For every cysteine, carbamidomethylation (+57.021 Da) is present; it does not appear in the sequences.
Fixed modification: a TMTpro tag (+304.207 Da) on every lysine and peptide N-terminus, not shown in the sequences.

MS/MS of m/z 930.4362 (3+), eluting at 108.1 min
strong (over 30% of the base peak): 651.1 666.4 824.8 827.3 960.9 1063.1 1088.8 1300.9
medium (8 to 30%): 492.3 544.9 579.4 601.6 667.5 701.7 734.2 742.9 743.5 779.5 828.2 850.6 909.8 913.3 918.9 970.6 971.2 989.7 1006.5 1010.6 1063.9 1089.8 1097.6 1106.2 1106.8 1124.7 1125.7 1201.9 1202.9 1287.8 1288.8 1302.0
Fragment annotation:
y4 492.3
y5 579.4
y6 666.4
y7 779.5
y8 850.6
y9 1010.6
y10 1124.7
y11 1287.8
b5 989.7
b6 1088.8
b7 1201.9
b7^2 601.6
b8 1300.9
b8^2 651.1
b13^2 970.6
b14^2 1006.5
b16^2 1106.2
b11-H2O^2 824.8
y6 iso1 667.5
b6 iso1 1089.8
y10 iso1 1125.7
b7 iso1 1202.9
y11 iso1 1288.8
b8 iso1 1302.0
Suggested sequence: YEDYNVIVTTYNCAISSSDDR - 99%
Modified residues: only the fixed ones | Neutral mass: 2788.287 Da | Order not fixed by the main ion series: Y1-N5, S18-R21

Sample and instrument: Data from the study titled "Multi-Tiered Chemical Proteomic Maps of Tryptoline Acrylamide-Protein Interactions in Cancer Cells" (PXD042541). The sample was obtained from Homo sapiens. Experimental condition: strain: Ramos; material: cells. Digestion: trypsin. Fragmentation | CID. The fragment scans are low resolution (about ±0.5 m/z).